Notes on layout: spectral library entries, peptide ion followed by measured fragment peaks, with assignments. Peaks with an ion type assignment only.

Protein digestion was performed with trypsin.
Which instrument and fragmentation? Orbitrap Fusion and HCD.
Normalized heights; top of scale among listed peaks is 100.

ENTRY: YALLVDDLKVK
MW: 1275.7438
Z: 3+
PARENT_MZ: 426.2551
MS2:
129.102=33 = y1-H2O
130.086=3 = y1-NH3
136.076=100 = imm. Y
147.113=5 = y1
157.134=16 = internal AL-CO
185.129=9 = internal AL
185.165=12 = internal LV-CO
199.181=20 = internal LL-CO
207.113=35 = a2
213.160=4 = internal LV
215.103=2 = internal VD
227.176=8 = internal LL
228.171=2 = y2-H2O
231.061=2 = internal DD
235.108=17 = b2
242.187=6 = internal LK
244.184=2 = y4++
246.181=7 = y2
298.213=3 = internal ALL
330.130=15 = internal VDD
341.255=2 = internal LKV
344.145=4 = internal DDL
348.192=5 = b3
356.266=2 = y3-H2O
357.213=1 = internal DLK
374.276=8 = y3
443.214=7 = internal LVDD
456.282=2 = y8-H2O++
472.241=2 = internal DDLK
487.360=8 = y4
602.388=5 = y5
717.414=16 = y6
816.483=12 = y7
929.567=5 = y8
ID confidence: secure